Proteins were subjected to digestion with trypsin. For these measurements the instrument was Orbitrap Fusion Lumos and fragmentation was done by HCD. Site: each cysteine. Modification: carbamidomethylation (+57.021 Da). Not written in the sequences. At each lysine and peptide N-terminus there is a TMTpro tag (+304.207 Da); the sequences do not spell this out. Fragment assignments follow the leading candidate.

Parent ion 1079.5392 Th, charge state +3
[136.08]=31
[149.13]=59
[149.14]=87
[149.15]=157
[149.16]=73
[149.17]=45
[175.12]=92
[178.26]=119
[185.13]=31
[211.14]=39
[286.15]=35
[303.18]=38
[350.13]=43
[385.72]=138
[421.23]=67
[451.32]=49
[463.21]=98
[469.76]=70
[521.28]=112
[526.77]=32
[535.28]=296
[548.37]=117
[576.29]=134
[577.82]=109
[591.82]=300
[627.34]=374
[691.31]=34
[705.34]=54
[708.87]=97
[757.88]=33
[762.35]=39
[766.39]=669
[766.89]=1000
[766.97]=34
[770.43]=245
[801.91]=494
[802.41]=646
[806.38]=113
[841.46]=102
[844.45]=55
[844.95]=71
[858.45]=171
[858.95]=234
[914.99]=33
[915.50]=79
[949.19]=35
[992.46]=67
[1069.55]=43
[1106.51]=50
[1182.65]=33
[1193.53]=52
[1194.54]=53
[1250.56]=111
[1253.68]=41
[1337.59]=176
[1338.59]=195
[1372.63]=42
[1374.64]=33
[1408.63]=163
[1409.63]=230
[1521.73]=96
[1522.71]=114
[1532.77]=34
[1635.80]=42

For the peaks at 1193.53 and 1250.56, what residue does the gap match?
The step is 57.03; glycine (G) has residue mass 57.02 and matches it.

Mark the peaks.
mz,ion
136.08,imm. Y
175.12,y1
185.13,internal IA
286.15,y2-NH3
303.18,y2
350.13,internal AYD
385.72,b4++
421.23,b5++
463.21,y3
469.76,b6++
526.77,b7-NH3++
535.28,b7++
576.29,y4
591.82,b8++
627.34,b9++
691.31,internal PMIAYD
705.34,y5
708.87,b10++
766.39,b11++
766.89,b11++ isotope
770.43,b4
801.91,b12++
802.41,b12++ isotope
806.38,y6
841.46,b5
858.45,b13++
858.95,b13++ isotope
914.99,b14++
992.46,y7
1069.55,b7
1106.51,y8
1182.65,b8
1193.53,y9
1194.54,y9 isotope
1250.56,y10
1253.68,b9
1337.59,y11
1338.59,y11 isotope
1408.63,y12
1409.63,y12 isotope

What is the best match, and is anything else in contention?
RGHDAPMIAYDALLASGSNWTELCQR (prob. 99%)